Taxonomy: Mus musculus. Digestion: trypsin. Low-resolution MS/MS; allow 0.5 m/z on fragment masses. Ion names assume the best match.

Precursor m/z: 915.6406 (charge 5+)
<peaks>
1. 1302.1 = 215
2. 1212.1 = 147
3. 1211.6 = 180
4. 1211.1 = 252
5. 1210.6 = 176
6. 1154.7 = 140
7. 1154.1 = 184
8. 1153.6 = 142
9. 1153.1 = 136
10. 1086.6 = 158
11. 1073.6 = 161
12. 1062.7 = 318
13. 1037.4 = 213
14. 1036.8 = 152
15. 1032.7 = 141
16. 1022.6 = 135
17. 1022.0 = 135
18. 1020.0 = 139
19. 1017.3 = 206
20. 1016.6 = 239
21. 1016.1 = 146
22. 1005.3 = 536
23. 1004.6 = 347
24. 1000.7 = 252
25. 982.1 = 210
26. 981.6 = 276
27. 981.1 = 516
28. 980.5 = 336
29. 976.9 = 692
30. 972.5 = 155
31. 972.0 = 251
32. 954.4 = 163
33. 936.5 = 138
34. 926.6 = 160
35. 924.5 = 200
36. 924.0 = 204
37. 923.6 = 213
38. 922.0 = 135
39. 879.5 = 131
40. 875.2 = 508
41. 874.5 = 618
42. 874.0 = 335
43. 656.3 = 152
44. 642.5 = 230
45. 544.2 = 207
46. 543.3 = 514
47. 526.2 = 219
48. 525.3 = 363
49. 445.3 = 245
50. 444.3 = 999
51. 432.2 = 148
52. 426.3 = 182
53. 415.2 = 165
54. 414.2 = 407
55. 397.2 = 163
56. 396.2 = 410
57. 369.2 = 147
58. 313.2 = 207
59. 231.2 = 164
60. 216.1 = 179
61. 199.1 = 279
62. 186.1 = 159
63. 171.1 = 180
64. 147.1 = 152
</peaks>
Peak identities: 147.1 [y1] | 444.3 [y4] | 543.3 [y5] | 642.5 [y6] | 923.6 [y15^2] | 980.5 [y16^2] | 1016.1 [y17^2] | 1153.1 [y19^2] | 1211.1 [y20^2] | 432.2 [b4] | 426.3 [y4-H2O] | 199.1 [b2-H2O] | 313.2 [b3-H2O] | 414.2 [b4-H2O] | 656.3 [b6-H2O] | 972.5 [b9-NH3] | 874.5 [b8 or y22^3] | 445.3 [y4+i] | 544.2 [y5+i]
Putative peptide: ESNTELAEDC(cam)EIKHLGQSLDC(cam)NANVYMRPWENKVVPTVK
Confidence in the match: fairly high
Calculated monoisotopic mass: 4573.1676 Da
Precursor mass error: -0.2 ppm
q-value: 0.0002
Organism: Mus musculus
Residues whose order the peaks leave open: E1-T4, E5-L19, C21-N22, V25-K33, P36-V38